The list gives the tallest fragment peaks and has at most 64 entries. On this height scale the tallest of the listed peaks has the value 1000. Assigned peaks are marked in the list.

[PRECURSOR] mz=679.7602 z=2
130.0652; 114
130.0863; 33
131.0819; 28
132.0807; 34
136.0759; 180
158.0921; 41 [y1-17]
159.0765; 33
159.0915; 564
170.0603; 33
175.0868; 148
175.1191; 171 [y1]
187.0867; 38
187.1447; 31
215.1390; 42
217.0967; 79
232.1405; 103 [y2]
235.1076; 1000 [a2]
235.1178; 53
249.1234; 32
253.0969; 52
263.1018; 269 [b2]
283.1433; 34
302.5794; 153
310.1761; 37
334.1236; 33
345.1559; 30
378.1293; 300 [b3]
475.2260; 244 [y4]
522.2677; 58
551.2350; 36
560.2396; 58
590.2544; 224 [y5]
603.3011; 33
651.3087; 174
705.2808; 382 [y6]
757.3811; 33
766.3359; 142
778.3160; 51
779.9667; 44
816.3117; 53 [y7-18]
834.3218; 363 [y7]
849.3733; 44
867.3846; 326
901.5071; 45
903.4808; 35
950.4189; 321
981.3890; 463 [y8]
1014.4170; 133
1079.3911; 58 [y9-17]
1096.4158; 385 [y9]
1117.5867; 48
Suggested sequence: DFDFEDDNEGR
Confidence: 99%
PTMs: none
Elemental formula: C56H75N15O25
Calculated monoisotopic mass: 1357.5059 Da
Mass error: -0.0 ppm
Intensity explained: 55%
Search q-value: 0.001
Source protein: DUF1995 domain-containing protein (KK1_000066, A0A151SGE8)
Location: 189-199
Organism: Cajanus cajan
Neutral mass: 1357.506 Da

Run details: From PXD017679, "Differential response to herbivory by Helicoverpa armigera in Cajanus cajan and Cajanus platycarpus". The biological material was derived from Cajanus cajan. Conditions of this sample: material: leaf. The proteins underwent trypsin digestion. Recorded on Q Exactive HF.